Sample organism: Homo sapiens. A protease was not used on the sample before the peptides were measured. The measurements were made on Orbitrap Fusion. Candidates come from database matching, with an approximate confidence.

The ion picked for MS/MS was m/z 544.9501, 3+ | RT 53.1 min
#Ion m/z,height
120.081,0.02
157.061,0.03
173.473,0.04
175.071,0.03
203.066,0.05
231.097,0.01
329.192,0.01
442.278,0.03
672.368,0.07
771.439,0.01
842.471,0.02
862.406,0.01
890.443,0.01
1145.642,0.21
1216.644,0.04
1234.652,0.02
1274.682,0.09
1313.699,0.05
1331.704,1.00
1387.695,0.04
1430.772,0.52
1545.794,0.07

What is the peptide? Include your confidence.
{"SDVGEFRAVTELGRP": "firm, 99%"}

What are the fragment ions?
F immonium 120.08; a2 175.07; b2 203.07; TE internal 231.10; y3 329.19; y4 442.28; y6 672.37; y7 771.44; y8 842.47; b8 862.41; y10 1145.64; y11 1274.68; y12-H2O 1313.70; y12 1331.70; y13 1430.77; y14 1545.79

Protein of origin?
HLA class II histocompatibility antigen, DP beta 1 chain (HLA-DPB1, P04440), residues 69 to 83 (not unique: other genes encoding it, 1).

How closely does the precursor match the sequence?
We calculate m/z 544.9495, so the error is +1.1 ppm.